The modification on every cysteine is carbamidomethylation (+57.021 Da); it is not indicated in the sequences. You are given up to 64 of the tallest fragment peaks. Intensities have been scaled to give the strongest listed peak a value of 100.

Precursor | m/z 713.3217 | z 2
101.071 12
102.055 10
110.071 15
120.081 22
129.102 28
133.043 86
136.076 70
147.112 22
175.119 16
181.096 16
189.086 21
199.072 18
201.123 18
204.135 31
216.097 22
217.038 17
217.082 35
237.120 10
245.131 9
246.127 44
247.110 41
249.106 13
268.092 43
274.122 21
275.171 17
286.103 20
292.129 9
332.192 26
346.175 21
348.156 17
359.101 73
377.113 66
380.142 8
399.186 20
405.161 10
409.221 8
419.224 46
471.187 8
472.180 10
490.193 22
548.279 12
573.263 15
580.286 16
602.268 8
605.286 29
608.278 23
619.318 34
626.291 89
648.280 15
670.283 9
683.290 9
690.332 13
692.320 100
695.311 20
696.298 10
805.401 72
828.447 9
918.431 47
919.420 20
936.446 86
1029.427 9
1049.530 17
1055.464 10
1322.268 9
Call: DTCIMISGESGAGK
Reliability: 99%
Competing matches: n/a
Molecular formula: C56H96N16O23S2 | Calculated monoisotopic mass: 1424.6276 Da | Precursor mass error: +0.9 ppm | Intensity explained: 59% | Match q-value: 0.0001 | From protein: Unconventional myosin-Id (Myo1d, Q63357) | Position in protein: 95-108 | Protein's organism: Rattus norvegicus | Neutral mass: 1424.629 Da | Residues whose order the peaks leave open: D1-T2, G8-E9
Identified fragments: y8 (692.320), y10 (936.446), imm(C(cam)) (133.043), b3-H2O (359.101), y9 (805.401), b3 (377.113), y10-H2O (918.431), y5 (419.224), internal-CI-CO (246.127), b2 (217.082), y2 (204.135), y7 (605.286), y1-H2O (129.102), y4 (332.192), y1 (147.112), b4 (490.193), internal-SGA (216.097), a2 (189.086), internal-CI (274.122), y10-NH3 (919.420), b2-H2O (199.072), internal-IS (201.123), y11 (1049.530), y3 (275.171), imm(E) (102.055), b4-H2O (472.180), internal-CIM (405.161), internal-IM (245.131)

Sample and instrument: Sample from Rattus norvegicus. The sample: material: bone marrow mesenchymal stem cells (lysate); pull-down: IgG control; extract: immunoprecipitate. Enzyme: trypsin. MS instrument: Q Exactive. The peak lists were processed by MaxQuant, which moves fragments of known charge to their 1+ m/z.